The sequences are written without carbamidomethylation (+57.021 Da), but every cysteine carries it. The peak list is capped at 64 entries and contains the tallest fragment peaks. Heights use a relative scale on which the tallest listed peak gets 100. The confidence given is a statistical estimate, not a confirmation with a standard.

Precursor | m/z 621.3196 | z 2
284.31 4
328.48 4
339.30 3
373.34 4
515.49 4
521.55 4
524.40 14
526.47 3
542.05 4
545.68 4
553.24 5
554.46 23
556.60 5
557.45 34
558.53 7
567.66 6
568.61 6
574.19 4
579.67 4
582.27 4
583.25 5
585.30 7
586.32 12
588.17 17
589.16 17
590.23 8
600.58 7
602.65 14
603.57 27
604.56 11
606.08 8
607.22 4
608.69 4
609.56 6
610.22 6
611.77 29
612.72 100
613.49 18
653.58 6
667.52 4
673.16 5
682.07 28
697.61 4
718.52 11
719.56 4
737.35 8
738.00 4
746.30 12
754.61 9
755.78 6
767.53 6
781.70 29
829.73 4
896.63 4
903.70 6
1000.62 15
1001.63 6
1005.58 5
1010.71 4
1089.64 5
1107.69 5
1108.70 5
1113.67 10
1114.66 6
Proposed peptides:
#1 K[Label:13C(6)]PNEGADGQWK[Label:13C(6)] (0.99)
Molecular formula: C41[13C]12H80N16O18 | Theoretical neutral mass: 1240.6239 Da | Mass error: +0.6 ppm | Cleavages seen: 7 of 10 | Organism: Homo sapiens
Fragment ions: 339.30 y2 | 524.40 y4 | 767.53 y7 | 896.63 y8 | 1010.71 y9 | 1107.69 y10 | 554.46 y10++ | 603.57 b6 | 718.52 b7 | 903.70 b9 | 328.48 b3-H2O | 515.49 b5-NH3 | 586.32 b6-NH3 | 612.72 precursor-H2O++ | 604.56 b6 iso1 | 719.56 b7 iso1

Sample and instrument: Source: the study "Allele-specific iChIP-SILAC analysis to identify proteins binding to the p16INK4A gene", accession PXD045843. Origin (species): Homo sapiens. SILAC heavy/light cells mixed, anti-FLAG iChIP, short SDS-PAGE cut into 6 gel pieces, in-gel trypsin digestion; nano-LC C18 reversed phase on LTQ Orbitrap Velos. Conditions of this sample: strain: HCT116; material: cells; treatment: anti-FLAG immunoprecipitation (iChIP of p16INK4A locus). Peptides were generated by digestion with trypsin. Instrument: LTQ Orbitrap Velos, CID. The fragment scans are low resolution (about ±0.5 m/z).